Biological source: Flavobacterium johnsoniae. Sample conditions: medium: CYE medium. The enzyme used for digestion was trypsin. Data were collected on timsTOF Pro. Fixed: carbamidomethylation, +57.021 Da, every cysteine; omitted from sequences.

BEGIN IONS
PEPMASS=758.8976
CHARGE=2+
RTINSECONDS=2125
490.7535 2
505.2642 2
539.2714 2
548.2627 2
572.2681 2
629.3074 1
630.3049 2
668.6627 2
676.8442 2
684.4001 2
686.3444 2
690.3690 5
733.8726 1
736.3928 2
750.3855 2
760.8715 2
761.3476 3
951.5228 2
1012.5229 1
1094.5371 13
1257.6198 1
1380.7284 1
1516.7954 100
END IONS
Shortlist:
1) HPNRPYTLDYIK | 0.90
Modifications: none; Elemental formula: C70H105N19O19; Precursor error: -1.8 ppm; From protein: Acetyl-coenzyme A carboxylase carboxyl transferase subunit alpha (accA, A5FNY7); Residues: 64-75; Residues whose order the peaks leave open: P2-R4, P5-D9, I11-K12
Interpreted peaks: p at 1516.7954, b9 at 1094.5371, y11 2+ at 690.3690, p-NH3 2+ at 750.3855, b11-H2O 2+ at 676.8442, b4 at 505.2642, b10 at 1257.6198, y8 at 1012.5229, b10 2+ at 629.3074